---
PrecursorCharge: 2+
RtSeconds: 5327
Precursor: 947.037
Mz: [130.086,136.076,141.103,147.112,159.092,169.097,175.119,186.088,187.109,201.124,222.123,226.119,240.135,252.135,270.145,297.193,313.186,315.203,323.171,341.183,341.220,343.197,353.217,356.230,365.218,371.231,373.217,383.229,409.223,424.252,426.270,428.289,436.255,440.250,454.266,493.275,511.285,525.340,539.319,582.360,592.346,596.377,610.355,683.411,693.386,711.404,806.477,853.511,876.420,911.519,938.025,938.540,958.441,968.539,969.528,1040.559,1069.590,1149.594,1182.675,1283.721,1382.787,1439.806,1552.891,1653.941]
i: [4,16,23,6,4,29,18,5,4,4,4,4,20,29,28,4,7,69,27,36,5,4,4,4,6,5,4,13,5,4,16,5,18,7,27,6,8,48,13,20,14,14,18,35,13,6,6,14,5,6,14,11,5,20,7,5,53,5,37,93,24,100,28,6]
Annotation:
  147.112 y1 +K
  315.203 y3 +PA
  428.289 y4 +L
  525.340 y5 +P
  596.377 y6 +A
  683.411 y7 +S
  853.511 y9 +AV
  968.539 y10 +D
  1069.590 y11 +T
  1182.675 y12 +L
  1283.721 y13 +T
  1382.787 y14 +V
  1439.806 y15 +G
  1552.891 y16 +L
  1653.941 y17 +T
  911.519 y19²⁺ +PA
  169.097 b2 +AP
  240.135 b3 +A
  341.183 b4 +T
  454.266 b5 +L
  511.285 b6 +G
  610.355 b7 +V
  711.404 b8 +T
  1040.559 b11 +LTD
  130.086 y1-NH3
  201.124 y2-NH3
  297.193 y3-H2O
  222.123 b3-H2O
  323.171 b4-H2O
  436.255 b5-H2O
  493.275 b6-H2O
  592.346 b7-H2O
  693.386 b8-H2O
  806.477 b9-H2O
  141.103 a2
  313.186 a4
  426.270 a5
  582.360 a7
  938.025 p-H2O²⁺
  187.109 int(VS)
  252.135 int(PAT-H2O)
  270.145 int(PAT)
  343.197 int(ATLG)
  371.231 int(TLGV)
  383.229 int(PATL)
  440.250 int(PATLG)
  539.319 int(PATLGV)
Leading candidate: APATLGVTLTDAVSAPLPAK (99%)
Mods: none; Elemental formula: C85H145N21O27; Calculated monoisotopic mass: 1892.0619 Da; From protein: Adenylate/guanylate cyclase domain-containing protein (F7D13_15955, A0ABX6EM40); Location: 144-163; Precursor neutral mass: 1892.059 Da

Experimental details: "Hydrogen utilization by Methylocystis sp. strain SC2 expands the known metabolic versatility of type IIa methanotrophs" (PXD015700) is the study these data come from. The sample under study is from Methylocystis hydrogenophila. The protease used was trypsin. Spectra from Q Exactive.